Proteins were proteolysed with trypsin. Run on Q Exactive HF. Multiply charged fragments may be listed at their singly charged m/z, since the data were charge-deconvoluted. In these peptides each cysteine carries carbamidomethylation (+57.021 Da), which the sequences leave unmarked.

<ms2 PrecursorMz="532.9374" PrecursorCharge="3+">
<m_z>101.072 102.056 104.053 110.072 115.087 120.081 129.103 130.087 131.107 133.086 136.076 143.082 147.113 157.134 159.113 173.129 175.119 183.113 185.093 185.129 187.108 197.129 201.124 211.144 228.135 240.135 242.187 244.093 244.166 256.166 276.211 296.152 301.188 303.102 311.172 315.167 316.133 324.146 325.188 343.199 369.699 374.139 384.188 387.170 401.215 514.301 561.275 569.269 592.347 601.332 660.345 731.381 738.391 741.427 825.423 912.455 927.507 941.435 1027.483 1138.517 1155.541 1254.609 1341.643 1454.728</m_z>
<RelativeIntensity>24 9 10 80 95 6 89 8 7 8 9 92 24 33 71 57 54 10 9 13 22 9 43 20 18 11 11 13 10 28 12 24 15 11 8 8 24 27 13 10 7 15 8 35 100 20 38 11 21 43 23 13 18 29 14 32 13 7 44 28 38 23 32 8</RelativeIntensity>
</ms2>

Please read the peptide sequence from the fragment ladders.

Precursor m/z 532.9374 at 3+ works out to 1595.790 Da neutral mass.

y-ion ladder, read starting at the C-terminus, from H2O plus a proton (19.018):
y1 175.119: +156.101 = R
y3 401.215: +226.096 = a gap consistent with E + P
y4 514.301: +113.086 = L/I
y5 601.332: +87.031 = S
y6 738.391: +137.059 = H
y7 825.423: +87.032 = S
y8 912.455: +87.032 = S
y9 1027.483: +115.028 = D
y10 1155.541: +128.058 = Q
y11 1254.609: +99.068 = V
y12 1341.643: +87.034 = S
y13 1454.728: +113.085 = L/I
MH+ exceeds the last y ion by 142.07, corresponding to a gap consistent with A + A

Here is the b series, read from the N-terminus and starting from a proton (1.007):
b2 143.082: +142.075 = a gap consistent with A + A
b3 256.166: +113.084 = L/I
b4 343.199: +87.033 = S

These steps get as far as <gap 142.075>LSVQDSSHSL<gap 226.096>R, leaving the gaps open. Mass does not tell L from I, so L stands for either.

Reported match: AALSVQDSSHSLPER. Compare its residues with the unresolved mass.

The gap of 142.075 is AA, calculated 142.074.
The gap of 226.096 is PE, calculated 226.095.
Peptide mass: 1595.790 Da (calculated).

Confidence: 0.99
Annotated peaks: 175.12 [y_1]; 401.22 [y_3]; 514.30 [y_4]; 601.33 [y_5]; 738.39 [y_6]; 369.70 [y_6++]; 825.42 [y_7]; 912.46 [y_8]; 1027.48 [y_9]; 1155.54 [y_10]; 1254.61 [y_11]; 1341.64 [y_12]; 1454.73 [y_13]; 143.08 [b_2]; 256.17 [b_3]; 343.20 [b_4]; 384.19 [y_3-NH3]; 1138.52 [y_10-NH3]; 569.27 [y_10-H2O++]; 325.19 [b_4-H2O]; 115.09 [a_2]; 157.13 [internal-AL-CO]; 159.11 [internal-SV-CO]; 173.13 [internal-LS-CO]; 183.11 [internal-LS-H2O]; 185.13 [internal-AL]; 187.11 [internal-SV]; 201.12 [internal-LS]; 211.14 [internal-LP]; 228.14 [internal-VQ]; 244.09 [internal-QD]; 315.17 [internal-SVQ]; 101.07 [Q immonium]; 102.06 [E immonium]; 110.07 [H immonium]